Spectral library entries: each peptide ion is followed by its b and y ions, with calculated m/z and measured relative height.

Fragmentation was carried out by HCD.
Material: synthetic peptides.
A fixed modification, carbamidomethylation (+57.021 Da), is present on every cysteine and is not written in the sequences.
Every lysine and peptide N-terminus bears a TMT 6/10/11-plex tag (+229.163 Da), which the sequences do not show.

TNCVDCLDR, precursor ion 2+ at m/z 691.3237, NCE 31
175.119 76 y1
290.146 3 y2
331.218 12 b1
403.230 2 y3
445.261 6 b2
563.261 92 y4
605.291 9 b3
678.288 8 y5
704.360 12 b4
777.356 2 y6
819.387 100 b5
937.387 11 y7
979.417 17 b6
1051.430 17 y8
1092.502 13 b7
1207.528 73 b8

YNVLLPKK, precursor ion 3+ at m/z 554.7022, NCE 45
376.276 57 y1
393.234 39 b1
415.797 29 y3^2
472.339 11 y4^2
507.276 100 b2
528.881 5 y5^2
606.345 90 b3
635.437 3 y7^2
719.429 74 b4
733.534 9 y2
830.586 58 y3
832.513 31 b5
943.670 14 y4
1056.755 7 y5
1155.823 1 y6

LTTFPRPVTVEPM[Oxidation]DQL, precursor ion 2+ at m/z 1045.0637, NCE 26
260.160 2 y2
343.254 15 b1
375.187 1 y3
444.302 5 b2
545.350 7 b3
619.276 39 y5
671.408 2 b10^2
692.418 14 b4
735.930 26 b11^2
748.318 4 y6
784.456 2 b12^2
857.974 8 b13^2
915.487 100 b14^2
945.572 4 b6
979.516 38 b15^2
1141.693 4 b8
1242.741 2 b9
1341.809 7 b10
1397.709 7 y12
1470.852 25 b11
1746.873 3 y15

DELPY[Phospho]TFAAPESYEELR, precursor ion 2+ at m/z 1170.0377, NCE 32
175.119 13 y1
288.203 16 y2
345.197 30 b1
417.246 8 y3
474.240 76 b2
546.288 4 y4
587.324 100 b3
684.377 3 b4
709.352 3 y5
796.384 13 y6
876.879 3 y14^2
925.426 1 y7
927.406 4 b5
1022.479 34 y8
1028.454 3 b6
1093.516 17 y9
1164.553 10 y10
1175.522 4 b7
1246.559 11 b8
1311.622 6 y11
1317.597 18 b9
1412.669 6 y12
1543.692 2 b11
1752.752 30 y14
1865.836 5 y15
1994.878 1 y16

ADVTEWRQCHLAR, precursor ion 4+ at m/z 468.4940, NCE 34
175.119 19 y1
246.156 22 y2
248.653 6 y4^2
301.207 8 b1
328.668 2 y5^2
359.240 36 y3
376.194 19 y8^3
416.234 100 b2
419.209 2 y9^3
452.891 7 y10^3
470.748 12 y7^2
485.914 2 y11^3
504.912 2 b10^3
515.303 39 b3
544.290 5 b7^2
563.788 54 y8^2
608.320 6 b8^2
616.350 11 b4
628.309 37 y9^2
656.330 3 y5
678.833 27 y10^2
688.335 14 b9^2
728.367 2 y11^2
745.393 8 b5
756.864 4 b10^2
784.388 4 y6
785.881 4 y12^2

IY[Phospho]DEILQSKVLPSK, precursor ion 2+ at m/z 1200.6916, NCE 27
343.254 3 b1
376.276 9 y1
463.308 3 y2
560.361 100 y3
586.284 1 b2
673.445 26 y4
701.311 26 b3
772.513 10 y5
830.353 6 b4
850.540 5 y11^2
864.473 3 b10^2
921.015 13 b11^2
943.438 7 b5
1029.568 3 y13^2
1056.522 7 b6
1129.771 4 y6
1184.580 8 b7
1216.803 8 y7
1344.861 4 y8
1457.946 3 y9
1700.072 3 y11
1727.938 2 b10
1841.023 6 b11

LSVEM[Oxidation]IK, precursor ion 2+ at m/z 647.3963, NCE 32
343.254 100 b1
376.276 67 y1
430.286 33 b2
529.355 33 b3
658.397 67 b4

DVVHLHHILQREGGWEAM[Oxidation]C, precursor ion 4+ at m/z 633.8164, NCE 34
179.048 100 y1
326.084 19 y2
340.700 29 b4^2
345.197 33 b1
397.121 2 y3
397.242 8 b5^2
444.266 15 b2
465.772 25 b6^2
526.646 3 b11^3
534.301 35 b7^2
543.334 40 b3
569.660 2 b12^3
588.667 2 b13^3
590.843 20 b8^2
607.674 11 b14^3
647.385 5 b9^2
669.701 20 b15^3
680.393 45 b4
711.414 5 b10^2
712.715 67 b16^3
736.394 29 b17^3
785.406 5 b18^3
793.477 35 b5
911.008 5 b14^2
930.536 11 b6
1004.047 4 b15^2
1068.569 7 b16^2
1104.087 3 b17^2